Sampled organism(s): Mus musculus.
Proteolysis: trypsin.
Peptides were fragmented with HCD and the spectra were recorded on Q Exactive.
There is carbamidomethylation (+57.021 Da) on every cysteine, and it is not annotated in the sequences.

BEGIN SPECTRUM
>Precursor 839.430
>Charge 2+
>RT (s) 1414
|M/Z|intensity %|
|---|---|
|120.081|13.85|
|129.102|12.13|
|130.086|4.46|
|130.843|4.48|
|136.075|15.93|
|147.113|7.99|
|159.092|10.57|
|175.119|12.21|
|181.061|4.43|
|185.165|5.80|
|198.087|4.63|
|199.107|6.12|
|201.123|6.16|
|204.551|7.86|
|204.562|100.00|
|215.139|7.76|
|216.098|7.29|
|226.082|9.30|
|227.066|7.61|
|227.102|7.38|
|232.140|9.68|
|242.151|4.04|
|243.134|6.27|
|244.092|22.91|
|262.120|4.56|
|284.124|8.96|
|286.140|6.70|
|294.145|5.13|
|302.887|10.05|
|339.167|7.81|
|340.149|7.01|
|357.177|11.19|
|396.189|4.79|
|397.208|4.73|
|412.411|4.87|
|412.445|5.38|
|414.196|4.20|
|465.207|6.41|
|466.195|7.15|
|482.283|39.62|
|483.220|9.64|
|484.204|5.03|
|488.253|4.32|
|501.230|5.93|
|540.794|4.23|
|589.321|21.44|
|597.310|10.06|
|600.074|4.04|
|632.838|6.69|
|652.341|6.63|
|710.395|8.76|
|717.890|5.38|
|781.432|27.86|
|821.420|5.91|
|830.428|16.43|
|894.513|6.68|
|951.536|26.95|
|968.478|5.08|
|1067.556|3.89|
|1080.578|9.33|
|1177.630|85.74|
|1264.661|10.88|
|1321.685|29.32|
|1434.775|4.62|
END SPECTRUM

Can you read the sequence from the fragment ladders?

Neutral mass 1676.845 Da (precursor m/z 839.430, 2+).

y ions read from the C-terminal end; the starting point is water plus a proton (19.018):
y1 175.119: +156.101 = R
y2 232.140: +57.021 = G
y4 482.283: +250.143 = perhaps H + L/I (order unknown)
y5 597.310: +115.027 = D
y6 710.395: +113.085 = L/I
y7 781.432: +71.037 = A
y8 894.513: +113.081 = L/I
y9 951.536: +57.023 = G
y10 1080.578: +129.042 = E
y11 1177.630: +97.052 = P
y12 1264.661: +87.031 = S
y13 1321.685: +57.024 = G
y14 1434.775: +113.090 = L/I
Between the last y ion and the whole peptide (MH+): 243.08 = perhaps D + Q, or E + N (order unknown)

b ladder, starting at 1.007 for a proton, read from the N-terminus:
b2 244.092: +243.085 = perhaps D + Q, or E + N, or G + W (order unknown)
b3 357.177: +113.085 = L/I
b4 414.196: +57.019 = G
b5 501.230: +87.034 = S
b? 968.478: +467.248 = an unassigned stretch

The steps fix <243.085>LGSPEGLALD<250.143>GR, where a mass stands for residues that they leave open. Any L could be I.

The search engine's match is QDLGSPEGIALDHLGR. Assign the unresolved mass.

243.085: QD, 243.086 by calculation
250.143: HL, 250.143 by calculation
Calculated mass 1676.848 Da; observed 1676.845 Da.

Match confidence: secure, 99%
Assignments:
175.119: y1
199.107: int(PE-CO)
216.098: a2
226.082: b2-H2O
227.066: b2-NH3
227.102: int(PE)
232.140: y2
242.151: int(GIA)
244.092: b2
284.124: int(PEG)
286.140: int(DLG)
339.167: b3-H2O
340.149: b3-NH3
357.177: b3
396.189: b4-H2O
397.208: int(PEGI)
414.196: b4
482.283: y4
483.220: b5-H2O
484.204: b5-NH3
501.230: b5
540.794: y10++
589.321: y11++
597.310: y5
632.838: y12++
652.341: y13-H2O++
710.395: y6
717.890: y14++
781.432: y7
830.428: parent-H2O++
894.513: y8
951.536: y9
968.478: b10
1080.578: y10
1177.630: y11
1264.661: y12
1321.685: y13
1434.775: y14